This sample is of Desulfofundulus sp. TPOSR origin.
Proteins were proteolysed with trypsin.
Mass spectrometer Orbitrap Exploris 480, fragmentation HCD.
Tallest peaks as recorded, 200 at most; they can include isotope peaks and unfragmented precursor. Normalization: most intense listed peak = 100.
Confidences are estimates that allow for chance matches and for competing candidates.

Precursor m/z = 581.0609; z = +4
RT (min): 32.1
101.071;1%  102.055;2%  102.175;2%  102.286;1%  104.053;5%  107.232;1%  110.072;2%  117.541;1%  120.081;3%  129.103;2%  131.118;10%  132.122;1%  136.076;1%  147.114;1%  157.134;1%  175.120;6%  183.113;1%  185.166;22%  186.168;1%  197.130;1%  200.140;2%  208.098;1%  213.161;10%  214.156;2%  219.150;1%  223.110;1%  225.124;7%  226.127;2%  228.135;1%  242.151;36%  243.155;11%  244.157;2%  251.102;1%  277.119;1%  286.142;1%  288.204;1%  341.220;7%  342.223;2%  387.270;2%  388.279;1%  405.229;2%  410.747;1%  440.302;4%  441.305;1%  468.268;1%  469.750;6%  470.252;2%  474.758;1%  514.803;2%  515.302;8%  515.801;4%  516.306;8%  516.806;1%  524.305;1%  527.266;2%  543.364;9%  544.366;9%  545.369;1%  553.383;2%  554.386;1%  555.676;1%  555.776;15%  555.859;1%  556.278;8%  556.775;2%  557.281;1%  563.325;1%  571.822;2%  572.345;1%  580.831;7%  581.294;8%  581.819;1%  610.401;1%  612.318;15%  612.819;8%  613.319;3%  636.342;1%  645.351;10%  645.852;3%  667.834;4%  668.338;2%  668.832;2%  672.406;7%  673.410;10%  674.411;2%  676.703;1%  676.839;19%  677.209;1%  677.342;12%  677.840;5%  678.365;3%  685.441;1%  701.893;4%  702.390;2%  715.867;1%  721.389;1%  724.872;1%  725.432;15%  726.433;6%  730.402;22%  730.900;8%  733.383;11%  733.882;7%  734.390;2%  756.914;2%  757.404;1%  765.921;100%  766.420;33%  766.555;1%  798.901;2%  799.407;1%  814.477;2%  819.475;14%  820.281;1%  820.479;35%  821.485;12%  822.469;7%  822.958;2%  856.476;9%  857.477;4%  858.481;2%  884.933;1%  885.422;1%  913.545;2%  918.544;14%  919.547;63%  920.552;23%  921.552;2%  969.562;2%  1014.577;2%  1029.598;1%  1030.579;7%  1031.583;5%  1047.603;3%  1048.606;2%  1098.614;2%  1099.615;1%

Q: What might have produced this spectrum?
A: RIAVLGDMLELGDEAQAAHRR
Conf.: almost certain, 99%
Close rivals: -

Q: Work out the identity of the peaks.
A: 101.071 Q immonium; 102.055 E immonium; 104.053 M immonium; 110.072 H immonium; 175.120 y1; 286.142 int. LGD; 405.229 y7++; 440.302 b4; 441.305 b4 iso1; 469.750 y8++; 470.252 y8++ iso1; 527.266 y9++; 553.383 b5; 554.386 b5 iso1; 555.776 y10++; 556.278 y10++ iso1; 610.401 b6; 612.318 y11++; 612.819 y11++ iso1; 613.319 y11++ iso2; 667.834 y12-H2O++; 668.338 y12-H2O++ iso1; 676.839 y12++; 677.342 y12++ iso1; 677.840 y12++ iso2; 721.389 y6-NH3; 724.872 y13-NH3++; 725.432 b7; 726.433 b7 iso1; 733.383 y13++; 733.882 y13++ iso1; 734.390 y13++ iso2; 798.901 y14++; 799.407 y14++ iso1; 856.476 b8; 857.477 b8 iso1; 858.481 b8 iso2; 884.933 y16++; 969.562 b9; 1098.614 b10; 1099.615 b10 iso1
Another precursor seems to contribute: IQVFEGVVIR, 2+, precursor 580.35. Ions: 242.151 b2; 288.204 y2; 341.220 b3; 387.270 y3; 543.364 y5; 672.406 y6; 819.475 y7; 918.544 y8